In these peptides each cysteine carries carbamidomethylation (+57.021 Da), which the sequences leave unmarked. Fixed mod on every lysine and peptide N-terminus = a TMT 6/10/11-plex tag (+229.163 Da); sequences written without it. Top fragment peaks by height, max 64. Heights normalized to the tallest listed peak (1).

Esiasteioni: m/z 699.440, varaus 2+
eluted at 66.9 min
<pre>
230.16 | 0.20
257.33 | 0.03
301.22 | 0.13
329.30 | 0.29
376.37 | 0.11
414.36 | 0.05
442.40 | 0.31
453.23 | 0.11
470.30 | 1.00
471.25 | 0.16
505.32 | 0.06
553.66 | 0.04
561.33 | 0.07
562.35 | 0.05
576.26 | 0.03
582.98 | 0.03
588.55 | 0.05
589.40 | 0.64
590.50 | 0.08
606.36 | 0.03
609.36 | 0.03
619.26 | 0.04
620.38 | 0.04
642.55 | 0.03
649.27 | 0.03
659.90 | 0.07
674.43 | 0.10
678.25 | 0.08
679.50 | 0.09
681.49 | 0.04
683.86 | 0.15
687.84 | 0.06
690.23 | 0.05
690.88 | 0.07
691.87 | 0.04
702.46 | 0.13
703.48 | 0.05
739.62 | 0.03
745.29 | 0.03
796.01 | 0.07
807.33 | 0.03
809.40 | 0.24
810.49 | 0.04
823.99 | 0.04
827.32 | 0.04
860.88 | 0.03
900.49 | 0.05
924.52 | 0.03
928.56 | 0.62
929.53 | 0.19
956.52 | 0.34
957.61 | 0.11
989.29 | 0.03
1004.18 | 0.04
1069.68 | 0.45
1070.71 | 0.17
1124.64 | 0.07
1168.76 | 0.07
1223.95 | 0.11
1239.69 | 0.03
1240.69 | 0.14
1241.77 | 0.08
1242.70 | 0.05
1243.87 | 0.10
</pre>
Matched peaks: y4 (470.30), y7 (809.40), y8 (956.52), y9 (1069.68), b1 (329.30), b2 (442.40), b3 (589.40), b4 (702.46), b6 (928.56), b8 (1124.64), b9 (1223.95), y4-NH3 (453.23), a1 (301.22), a2 (414.36), a3 (561.33), a4 (674.43), y4 iso1 (471.25), b3 iso1 (590.50), b4 iso1 (703.48), y7 iso1 (810.49), b6 iso1 (929.53), y8 iso1 (957.61), y9 iso1 (1070.71)
Call: VLFLPEPVVR
Probability: 99%
Next best: nothing close
Chemical formula: C65[13C]4H113N14[15N]O15
Monoisotopic mass: 1396.8645 Da
Share of listed intensity explained: 70%
Cleavages seen: 7 of 9
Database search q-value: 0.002
Protein: Protein sidekick-1 (SDK1, Q7Z5N4)
Residues: 1755-1764
Neutral mass: 1396.865 Da

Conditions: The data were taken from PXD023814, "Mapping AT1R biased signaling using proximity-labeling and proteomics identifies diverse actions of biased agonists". Sampled organism(s): Homo sapiens. The enzyme used for digestion was trypsin. Note that fragmentation was by CID. Low-resolution MS/MS; allow 0.5 m/z on fragment masses.